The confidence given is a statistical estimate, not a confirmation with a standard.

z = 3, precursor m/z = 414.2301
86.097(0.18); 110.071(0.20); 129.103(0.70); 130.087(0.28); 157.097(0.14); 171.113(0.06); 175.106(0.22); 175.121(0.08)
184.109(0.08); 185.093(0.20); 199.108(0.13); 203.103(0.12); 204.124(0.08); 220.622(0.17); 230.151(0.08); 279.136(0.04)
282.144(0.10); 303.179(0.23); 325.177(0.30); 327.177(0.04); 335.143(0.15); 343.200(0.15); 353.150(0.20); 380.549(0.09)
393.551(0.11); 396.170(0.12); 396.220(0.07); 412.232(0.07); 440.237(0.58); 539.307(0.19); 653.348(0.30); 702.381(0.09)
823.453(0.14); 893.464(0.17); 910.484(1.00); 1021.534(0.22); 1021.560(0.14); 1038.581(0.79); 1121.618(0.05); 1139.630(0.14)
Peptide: TTKSGLNVHQR 0.99
PTMs: none; Elemental formula: C51H89N19O17; Precursor error: +0.1 ppm; Share of listed intensity explained: 67%; Source protein: Zinc finger protein 615 (ZNF615, Q8N8J6); Observed mass: 1239.668 Da; Stretches of unproven order: G5-L6
What each peak is: 86.097 [immonium L/I], 110.071 [immonium H], 157.097 [b3-H2O++], 171.113 [internal GL], 175.106 [a2+], 175.121 [y1+], 185.093 [b2-H2O+], 203.103 [b2+], 220.622 [y3++], 230.151 [internal TK], 303.179 [y2+], 327.177 [y5++], 380.549 [y10+++], 412.232 [y7++], 440.237 [y3+], 539.307 [y4+], 653.348 [y5+], 702.381 [b7+], 823.453 [y7+], 893.464 [y8-NH3+], 910.484 [y8+], 1021.560 [y9-NH3+], 1038.581 [y9+], 1121.618 [y10-H2O+], 1139.630 [y10+]

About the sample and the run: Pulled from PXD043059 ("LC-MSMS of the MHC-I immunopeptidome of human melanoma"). The sample was sourced from Homo sapiens. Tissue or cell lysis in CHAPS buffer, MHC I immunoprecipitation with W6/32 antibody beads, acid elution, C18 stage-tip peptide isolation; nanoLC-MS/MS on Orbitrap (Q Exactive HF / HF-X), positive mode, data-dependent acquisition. The sample: extract: MHC class I immunoprecipitated peptides. Digestion protocol: none (no protease).